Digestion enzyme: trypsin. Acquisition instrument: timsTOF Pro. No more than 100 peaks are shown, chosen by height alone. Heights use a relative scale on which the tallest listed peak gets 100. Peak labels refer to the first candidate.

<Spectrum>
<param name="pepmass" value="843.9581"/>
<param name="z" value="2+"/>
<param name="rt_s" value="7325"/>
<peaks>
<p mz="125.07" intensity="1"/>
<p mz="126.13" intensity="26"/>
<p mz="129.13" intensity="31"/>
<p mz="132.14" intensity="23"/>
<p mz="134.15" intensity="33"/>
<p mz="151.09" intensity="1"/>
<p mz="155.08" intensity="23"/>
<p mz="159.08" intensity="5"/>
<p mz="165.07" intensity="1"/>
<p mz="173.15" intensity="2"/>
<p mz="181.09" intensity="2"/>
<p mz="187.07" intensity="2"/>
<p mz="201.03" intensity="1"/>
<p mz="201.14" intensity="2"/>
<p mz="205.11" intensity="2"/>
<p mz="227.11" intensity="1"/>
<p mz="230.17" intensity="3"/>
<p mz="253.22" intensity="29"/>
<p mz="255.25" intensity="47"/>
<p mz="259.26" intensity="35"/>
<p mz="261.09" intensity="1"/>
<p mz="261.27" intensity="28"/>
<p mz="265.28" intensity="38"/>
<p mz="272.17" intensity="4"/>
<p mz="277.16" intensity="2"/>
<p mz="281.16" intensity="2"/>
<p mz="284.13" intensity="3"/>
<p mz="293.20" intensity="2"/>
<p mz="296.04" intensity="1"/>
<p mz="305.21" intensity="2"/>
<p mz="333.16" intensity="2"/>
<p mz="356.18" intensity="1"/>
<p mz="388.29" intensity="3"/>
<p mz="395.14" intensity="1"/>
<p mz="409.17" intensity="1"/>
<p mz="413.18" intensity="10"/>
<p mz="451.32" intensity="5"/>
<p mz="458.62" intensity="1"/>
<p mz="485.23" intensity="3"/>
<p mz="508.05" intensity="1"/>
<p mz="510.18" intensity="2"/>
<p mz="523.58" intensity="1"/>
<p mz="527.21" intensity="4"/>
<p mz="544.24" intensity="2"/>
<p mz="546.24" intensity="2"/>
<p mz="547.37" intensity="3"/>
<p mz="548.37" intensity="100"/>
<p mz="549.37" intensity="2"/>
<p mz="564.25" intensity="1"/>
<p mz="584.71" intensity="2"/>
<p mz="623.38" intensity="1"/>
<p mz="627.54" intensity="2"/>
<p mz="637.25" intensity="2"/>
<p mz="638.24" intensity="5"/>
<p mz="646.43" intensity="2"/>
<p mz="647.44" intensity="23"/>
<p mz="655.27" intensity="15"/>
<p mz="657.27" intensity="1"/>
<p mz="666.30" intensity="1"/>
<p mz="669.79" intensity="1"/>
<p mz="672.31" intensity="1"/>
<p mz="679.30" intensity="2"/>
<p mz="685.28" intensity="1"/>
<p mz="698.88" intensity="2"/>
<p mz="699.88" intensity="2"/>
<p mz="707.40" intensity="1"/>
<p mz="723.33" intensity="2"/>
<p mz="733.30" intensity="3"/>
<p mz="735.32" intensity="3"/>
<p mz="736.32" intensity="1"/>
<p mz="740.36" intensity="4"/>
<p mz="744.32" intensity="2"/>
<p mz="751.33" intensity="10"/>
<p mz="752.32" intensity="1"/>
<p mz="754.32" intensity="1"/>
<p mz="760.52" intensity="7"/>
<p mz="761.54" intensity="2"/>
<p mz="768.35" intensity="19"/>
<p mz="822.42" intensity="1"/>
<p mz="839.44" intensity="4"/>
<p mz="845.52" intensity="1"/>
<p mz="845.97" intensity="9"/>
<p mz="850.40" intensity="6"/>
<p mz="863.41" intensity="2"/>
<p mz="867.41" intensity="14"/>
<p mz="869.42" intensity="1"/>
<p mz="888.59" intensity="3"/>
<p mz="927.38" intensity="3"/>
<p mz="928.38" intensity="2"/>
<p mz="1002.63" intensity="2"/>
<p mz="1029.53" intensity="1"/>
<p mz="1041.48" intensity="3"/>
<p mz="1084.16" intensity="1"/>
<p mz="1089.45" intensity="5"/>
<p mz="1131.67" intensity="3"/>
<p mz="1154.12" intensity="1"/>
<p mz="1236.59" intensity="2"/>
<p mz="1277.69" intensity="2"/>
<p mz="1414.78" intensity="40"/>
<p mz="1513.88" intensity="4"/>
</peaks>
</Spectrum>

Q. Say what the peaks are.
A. 451.32 y1 +K[+304.2071]; 548.37 y2 +P; 647.44 y3 +V; 760.52 y4 +L; 888.59 y5 +Q; 1002.63 y6 +N; 1131.67 y7 +E; 1414.78 y10 +PGE; 1513.88 y11 +V; 685.28 b6; 927.38 b8 +NQ; 1236.59 b11 +LVP; 698.88 y10-H2O++; 485.23 int(ENQL); 527.21 int(PGEEN); 655.27 int(PGEENQ); 305.21 intact tag; 126.13 reporter; 129.13 reporter; 132.14 reporter; 134.15 reporter; 549.37 y2 isotope; 928.38 b8 isotope

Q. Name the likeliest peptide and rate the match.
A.
1. [+42.0106]-MVPGEENQLVPK[+304.2071] (prob. 99%)